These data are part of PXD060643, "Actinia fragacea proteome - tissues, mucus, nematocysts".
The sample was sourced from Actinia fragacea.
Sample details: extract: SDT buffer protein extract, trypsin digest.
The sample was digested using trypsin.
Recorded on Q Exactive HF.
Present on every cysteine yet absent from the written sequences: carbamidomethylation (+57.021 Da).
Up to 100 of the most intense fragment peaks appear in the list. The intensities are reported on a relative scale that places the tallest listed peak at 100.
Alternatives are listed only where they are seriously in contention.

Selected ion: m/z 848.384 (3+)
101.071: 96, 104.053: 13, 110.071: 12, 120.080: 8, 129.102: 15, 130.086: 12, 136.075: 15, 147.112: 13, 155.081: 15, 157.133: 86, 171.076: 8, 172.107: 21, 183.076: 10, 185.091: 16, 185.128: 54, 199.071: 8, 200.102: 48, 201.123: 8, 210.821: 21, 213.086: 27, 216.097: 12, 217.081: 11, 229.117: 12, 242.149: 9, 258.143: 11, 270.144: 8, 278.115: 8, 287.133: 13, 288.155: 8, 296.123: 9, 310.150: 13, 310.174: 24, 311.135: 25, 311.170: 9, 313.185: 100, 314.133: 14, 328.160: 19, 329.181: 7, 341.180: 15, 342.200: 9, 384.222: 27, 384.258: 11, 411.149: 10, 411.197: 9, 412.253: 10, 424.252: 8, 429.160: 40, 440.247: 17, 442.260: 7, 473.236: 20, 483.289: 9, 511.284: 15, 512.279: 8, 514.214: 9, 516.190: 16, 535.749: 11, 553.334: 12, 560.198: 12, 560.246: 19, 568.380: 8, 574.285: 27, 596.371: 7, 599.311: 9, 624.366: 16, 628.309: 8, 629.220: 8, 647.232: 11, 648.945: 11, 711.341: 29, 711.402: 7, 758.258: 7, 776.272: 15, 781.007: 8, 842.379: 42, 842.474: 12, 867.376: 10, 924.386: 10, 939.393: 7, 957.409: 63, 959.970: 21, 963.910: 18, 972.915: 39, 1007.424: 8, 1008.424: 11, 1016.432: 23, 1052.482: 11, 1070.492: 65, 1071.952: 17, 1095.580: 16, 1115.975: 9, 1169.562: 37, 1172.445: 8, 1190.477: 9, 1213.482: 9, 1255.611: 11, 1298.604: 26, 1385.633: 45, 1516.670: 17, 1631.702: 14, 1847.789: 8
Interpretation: AIQAQSPDTDMSEVIDMHTYYK, 0.99
Chemical formula: C109H167N27O39S2
Theoretical neutral mass: 2542.1356 Da
Intensity explained: 72%
Bonds covered: 19 of 21
Observed mass: 2542.130 Da
Residues the ladder does not order: A1-I2, D8-T9
Peak identities: Q immonium (101.07), M immonium (104.05), H immonium (110.07), y1-H2O (129.10), y1-NH3 (130.09), Y immonium (136.08), y1 (147.11), a2 (157.13), QA-CO internal (172.11), SP internal (185.09), b2 (185.13), DT-H2O internal (199.07), QA internal (200.10), EV-CO internal (201.12), PD internal (213.09), QS internal (216.10), DT internal (217.08), EV internal (229.12), IQ internal (242.15), AQS internal (287.13), PDT-H2O internal (296.12), y2 (310.17), b3 (313.19), PDT internal (314.13), QAQ internal (328.16), EVI internal (342.20), b4 (384.22), PDTD internal (429.16), y3 (473.24), b5 (512.28), y8²⁺ (535.75), PDTDM internal (560.20), y4 (574.29), b6 (599.31), PDTDMS internal (647.23), y5 (711.34), y6 (842.38), y15²⁺ (924.39), y7-H2O (939.39), y7 (957.41), y16-H2O²⁺ (963.91), y16²⁺ (972.92), y17-H2O²⁺ (1007.42), y17²⁺ (1016.43), y8-H2O (1052.48), y8 (1070.49), y18-NH3²⁺ (1071.95), y19²⁺ (1115.98), y9 (1169.56), y10 (1298.60), y11 (1385.63), y12 (1516.67), y13 (1631.70), y15 (1847.79)